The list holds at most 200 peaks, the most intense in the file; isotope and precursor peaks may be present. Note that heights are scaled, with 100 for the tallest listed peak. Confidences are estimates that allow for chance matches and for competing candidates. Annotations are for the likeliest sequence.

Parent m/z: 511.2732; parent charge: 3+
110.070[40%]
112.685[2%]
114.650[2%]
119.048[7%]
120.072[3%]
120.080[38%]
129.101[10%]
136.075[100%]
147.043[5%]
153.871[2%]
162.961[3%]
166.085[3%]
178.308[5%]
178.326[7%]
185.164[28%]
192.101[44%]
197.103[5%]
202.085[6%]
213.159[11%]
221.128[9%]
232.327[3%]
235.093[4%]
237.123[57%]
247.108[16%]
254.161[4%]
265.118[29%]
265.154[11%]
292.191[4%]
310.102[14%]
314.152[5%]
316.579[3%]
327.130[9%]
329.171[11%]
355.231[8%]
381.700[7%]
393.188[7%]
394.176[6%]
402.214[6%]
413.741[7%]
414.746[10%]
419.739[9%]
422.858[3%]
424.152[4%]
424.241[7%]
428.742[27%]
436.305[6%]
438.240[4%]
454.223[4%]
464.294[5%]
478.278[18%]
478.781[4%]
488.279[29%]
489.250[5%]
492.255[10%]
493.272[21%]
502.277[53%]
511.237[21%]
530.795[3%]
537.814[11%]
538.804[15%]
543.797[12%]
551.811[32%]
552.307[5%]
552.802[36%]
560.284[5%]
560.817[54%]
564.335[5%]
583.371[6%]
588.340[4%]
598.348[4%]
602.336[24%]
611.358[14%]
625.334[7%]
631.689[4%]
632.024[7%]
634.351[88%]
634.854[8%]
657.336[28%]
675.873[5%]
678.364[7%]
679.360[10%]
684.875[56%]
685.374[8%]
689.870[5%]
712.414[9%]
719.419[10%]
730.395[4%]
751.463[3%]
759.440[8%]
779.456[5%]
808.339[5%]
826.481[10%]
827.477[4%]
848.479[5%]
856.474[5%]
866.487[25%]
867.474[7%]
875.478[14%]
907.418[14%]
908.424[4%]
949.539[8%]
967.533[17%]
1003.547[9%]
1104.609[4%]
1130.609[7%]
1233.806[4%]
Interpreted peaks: 136.08 imm. Y, 634.35 y(11)++, 237.12 a(2), 684.88 y(12)++, 560.82 y(10)++, 502.28 internal TFPR, 110.07 imm. H, 120.08 imm. F, 551.81 y(10)-H2O++, 265.12 b(2), 657.34 y(6), 247.11 b(2)-H2O, 875.48 b(7), 265.15 y(2), 329.17 y(6)++, 492.26 internal PASHV, 634.85 y(11)++ iso1, 685.37 y(12)++ iso1, 381.70 b(6)++, 393.19 internal PASH, 625.33 b(11)-H2O++, 1130.61 b(10), 867.47 y(8), 394.18 b(3)-H2O, 402.21 y(3), 560.28 y(5), 552.31 y(10)-H2O++ iso1, 489.25 y(4), 675.87 y(12)-H2O++, 254.16 internal PR, 438.24 b(7)++, 166.09 y(1)
Best hit: YTFPRPIPASHVF - very strong
Molecular formula: C75H106N18O17
Calculated mass: 1530.7983 Da
Mass error: -0.4 ppm
Cleavages seen: 11 of 12
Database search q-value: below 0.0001

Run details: The study covers Yarrowia lipolytica and Rhodotorula toruloides. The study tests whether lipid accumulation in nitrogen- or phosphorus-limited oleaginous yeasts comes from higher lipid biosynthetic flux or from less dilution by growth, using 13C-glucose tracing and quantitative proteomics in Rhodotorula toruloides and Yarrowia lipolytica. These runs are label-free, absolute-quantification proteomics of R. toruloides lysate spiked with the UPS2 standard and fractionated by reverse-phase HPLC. Sample conditions: strain: IFO0880; material: cells; method: label-free data-dependent acquisition, Orbitrap Fusion Lumos. enzyme=trypsin. Method used for fragmentation: HCD.